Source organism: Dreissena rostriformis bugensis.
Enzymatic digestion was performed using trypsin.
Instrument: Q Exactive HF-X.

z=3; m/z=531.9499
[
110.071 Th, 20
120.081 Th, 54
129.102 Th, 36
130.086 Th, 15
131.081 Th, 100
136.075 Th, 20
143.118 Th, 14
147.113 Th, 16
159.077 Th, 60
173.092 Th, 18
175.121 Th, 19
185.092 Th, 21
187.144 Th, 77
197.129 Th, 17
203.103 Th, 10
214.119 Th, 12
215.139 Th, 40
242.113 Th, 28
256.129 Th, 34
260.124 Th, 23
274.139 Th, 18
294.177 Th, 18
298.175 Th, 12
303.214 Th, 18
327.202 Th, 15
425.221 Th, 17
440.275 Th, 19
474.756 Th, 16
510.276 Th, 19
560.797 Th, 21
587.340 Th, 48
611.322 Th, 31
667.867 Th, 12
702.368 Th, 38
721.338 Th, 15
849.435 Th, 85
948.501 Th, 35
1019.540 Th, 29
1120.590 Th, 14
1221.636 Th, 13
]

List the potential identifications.
SATLTTAVFDFHRK
Confidence in the match: very strong, 99%

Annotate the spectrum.
131.081 (a2), 849.435 (y6), 187.144 (int TL-28), 159.077 (b2), 120.081 (F immonium), 587.340 (y4), 215.139 (int TL), 702.368 (y5), 129.102 (y1-18), 948.501 (y7), 256.129 (int TTA-18), 611.322 (y10(2+)), 1019.540 (y8), 242.113 (b3-18), 260.124 (b3), 560.797 (y9(2+)), 185.092 (int TT-18), 110.071 (H immonium), 440.275 (y3), 510.276 (y8(2+)), 303.214 (y2), 274.139 (int TTA), 294.177 (y4(2+)), 173.092 (int AT), 425.221 (y6(2+)), 197.129 (int TL-18), 147.113 (y1), 474.756 (y7(2+)), 130.086 (y1-17), 1120.590 (y9), 1221.636 (y10), 667.867 (y11(2+)), 203.103 (int TT)

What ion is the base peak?
Peak m/z 131.081 -> a2: the first 2 residues (SA), charge 1+, minus CO.